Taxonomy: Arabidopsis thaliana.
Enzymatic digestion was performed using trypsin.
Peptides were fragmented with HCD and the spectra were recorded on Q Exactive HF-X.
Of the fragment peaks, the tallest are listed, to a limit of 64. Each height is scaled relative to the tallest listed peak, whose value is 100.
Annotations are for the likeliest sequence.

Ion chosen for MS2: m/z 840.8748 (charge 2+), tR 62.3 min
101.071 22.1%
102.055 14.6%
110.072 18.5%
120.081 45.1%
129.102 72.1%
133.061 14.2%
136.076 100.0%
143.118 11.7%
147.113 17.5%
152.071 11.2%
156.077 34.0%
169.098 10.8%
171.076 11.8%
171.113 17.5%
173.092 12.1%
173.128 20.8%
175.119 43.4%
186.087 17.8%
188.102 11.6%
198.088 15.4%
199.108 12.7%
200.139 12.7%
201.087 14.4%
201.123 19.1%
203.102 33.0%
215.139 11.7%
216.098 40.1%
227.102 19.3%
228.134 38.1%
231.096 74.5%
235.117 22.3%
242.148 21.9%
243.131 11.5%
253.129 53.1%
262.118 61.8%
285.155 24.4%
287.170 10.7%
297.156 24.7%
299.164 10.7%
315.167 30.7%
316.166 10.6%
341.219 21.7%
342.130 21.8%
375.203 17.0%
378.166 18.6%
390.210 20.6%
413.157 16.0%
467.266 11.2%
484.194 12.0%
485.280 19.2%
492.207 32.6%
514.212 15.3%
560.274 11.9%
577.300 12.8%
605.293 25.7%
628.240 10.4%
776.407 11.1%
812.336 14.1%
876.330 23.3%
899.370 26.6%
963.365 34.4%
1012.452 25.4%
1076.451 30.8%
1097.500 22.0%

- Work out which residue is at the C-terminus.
  Histidine, H.

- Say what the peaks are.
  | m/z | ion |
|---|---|
| 102.055 | imm. E |
| 110.072 | imm. H |
| 120.081 | imm. F |
| 156.077 | y1 |
| 203.102 | a2 |
| 231.096 | b2 |
| 235.117 | y2-H2O |
| 253.129 | y2 |
| 341.219 | int(NIL) |
| 375.203 | int(FNI) |
| 378.166 | b3 |
| 413.157 | y3 |
| 484.194 | y4 |
| 492.207 | b4 |
| 577.300 | a5 |
| 605.293 | b5 |
| 812.336 | y8-CH4SO |
| 876.330 | y8 |
| 899.370 | y9-CH4SO |
| 963.365 | y9 |
| 1012.452 | y10-CH4SO |
| 1076.451 | y10 |

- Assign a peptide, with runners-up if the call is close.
  #1 TEFNILSGTSM[Oxidation]AC[Carbamidomethyl]PH (confidence 0.99)

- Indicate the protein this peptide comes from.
  Subtilisin-like protease SBT1.5 (SBT1.5, Q9LUM3), residues 540 to 554 (other genes whose proteins hold it: 5).

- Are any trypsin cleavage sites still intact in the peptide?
  None present.